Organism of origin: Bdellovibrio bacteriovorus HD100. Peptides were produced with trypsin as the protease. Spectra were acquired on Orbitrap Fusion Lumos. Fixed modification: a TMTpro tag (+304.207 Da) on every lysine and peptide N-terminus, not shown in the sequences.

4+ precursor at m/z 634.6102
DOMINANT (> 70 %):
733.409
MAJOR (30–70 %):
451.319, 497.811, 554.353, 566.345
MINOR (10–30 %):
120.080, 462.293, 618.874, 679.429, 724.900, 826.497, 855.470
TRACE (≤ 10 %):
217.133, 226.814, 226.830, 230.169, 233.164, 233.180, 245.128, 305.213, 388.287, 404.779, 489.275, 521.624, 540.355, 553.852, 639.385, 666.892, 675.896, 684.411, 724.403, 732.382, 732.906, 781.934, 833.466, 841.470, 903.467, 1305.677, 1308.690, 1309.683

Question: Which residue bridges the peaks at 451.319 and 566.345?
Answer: Delta = 115.026; match: aspartate (D) (residue mass 115.027).

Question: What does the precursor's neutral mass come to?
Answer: 2534.412 Da, i.e. (m/z − 1.00728) × 4.

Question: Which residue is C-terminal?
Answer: Lysine (K)

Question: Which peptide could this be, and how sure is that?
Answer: AKDALENDPFFLDK
Confidence in the match: near certain, 99%

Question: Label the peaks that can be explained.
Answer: {"y1": 451.32, "y2": 566.35, "y3": 679.43, "y4": 826.50, "b2^2": 404.78, "b3^2": 462.29, "b4^2": 497.81, "b5^2": 554.35, "b6^2": 618.87, "b7^2": 675.90, "b8^2": 733.41, "b9^2": 781.93, "b10^2": 855.47, "b7-18^2": 666.89, "b8-18^2": 724.40, "b8-17^2": 724.90, "internal PF-28": 217.13, "internal PF": 245.13, "imm F": 120.08, "tag ion": 305.21}

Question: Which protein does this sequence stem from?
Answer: DNA topoisomerase (ATP-hydrolyzing) (top6A, Q6MJB7), residues 325 to 338.